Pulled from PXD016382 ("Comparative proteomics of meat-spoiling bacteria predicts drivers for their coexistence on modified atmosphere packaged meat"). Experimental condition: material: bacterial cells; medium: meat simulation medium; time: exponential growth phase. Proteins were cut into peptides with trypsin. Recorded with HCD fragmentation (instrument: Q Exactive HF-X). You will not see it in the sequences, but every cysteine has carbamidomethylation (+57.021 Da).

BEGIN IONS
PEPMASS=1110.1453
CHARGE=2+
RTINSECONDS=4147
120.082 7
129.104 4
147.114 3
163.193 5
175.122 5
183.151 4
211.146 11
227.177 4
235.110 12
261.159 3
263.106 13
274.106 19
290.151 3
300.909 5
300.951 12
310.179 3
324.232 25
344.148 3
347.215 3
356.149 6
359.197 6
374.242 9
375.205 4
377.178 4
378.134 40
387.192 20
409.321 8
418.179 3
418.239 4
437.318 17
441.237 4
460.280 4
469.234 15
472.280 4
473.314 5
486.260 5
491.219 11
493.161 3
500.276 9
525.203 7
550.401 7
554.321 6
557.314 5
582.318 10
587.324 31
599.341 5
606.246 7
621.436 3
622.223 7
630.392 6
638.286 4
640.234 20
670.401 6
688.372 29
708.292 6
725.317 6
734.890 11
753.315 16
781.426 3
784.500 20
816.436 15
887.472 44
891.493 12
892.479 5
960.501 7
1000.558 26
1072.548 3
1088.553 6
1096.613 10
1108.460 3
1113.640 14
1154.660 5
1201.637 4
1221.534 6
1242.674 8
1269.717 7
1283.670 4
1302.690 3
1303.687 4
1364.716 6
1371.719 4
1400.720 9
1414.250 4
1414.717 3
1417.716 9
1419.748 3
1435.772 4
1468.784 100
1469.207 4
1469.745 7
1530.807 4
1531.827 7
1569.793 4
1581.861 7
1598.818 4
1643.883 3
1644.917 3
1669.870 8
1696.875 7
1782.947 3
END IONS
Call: PLLIIADDVDGEALPTLVLNK
Posterior probability: 99%
Modifications: none
Precursor mass error: +13.5 ppm
Order taken from the database: P1-L2, D7-V9, D10-L14, P15-L17
Ions assigned:
147.114,y1
261.159,y2
374.242,y3
473.314,y4
784.500,y7
1269.717,y12
1598.818,y15
1669.870,y16
1782.947,y17
211.146,b2
324.232,b3
437.318,b4
550.401,b5
621.436,b6
1435.772,b14
129.104,y1-H2O
183.151,a2
409.321,a4